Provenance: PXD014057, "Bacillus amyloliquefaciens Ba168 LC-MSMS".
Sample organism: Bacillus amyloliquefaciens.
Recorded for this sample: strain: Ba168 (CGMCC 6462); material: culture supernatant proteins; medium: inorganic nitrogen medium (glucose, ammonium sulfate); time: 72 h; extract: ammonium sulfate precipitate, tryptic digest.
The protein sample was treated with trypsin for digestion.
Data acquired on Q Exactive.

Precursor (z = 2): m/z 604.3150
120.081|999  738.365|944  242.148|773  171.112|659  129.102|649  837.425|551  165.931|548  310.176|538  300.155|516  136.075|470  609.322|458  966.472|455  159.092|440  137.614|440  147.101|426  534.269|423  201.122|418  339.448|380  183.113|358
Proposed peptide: AGIEVEGIEYK (very strong, 99%)
Modifications: none; Formula: C54H86N12O19; Calculated mass: 1206.6132 Da; Bonds covered: 5 of 10; Measured neutral mass: 1206.615 Da
Peak annotations: 310.176 (y2); 609.322 (y5); 738.365 (y6); 837.425 (y7); 966.472 (y8); 242.148 (b3); 129.102 (y1-H2O); 171.112 (internal-GI); 300.155 (internal-GIE); 136.075 (immonium Y)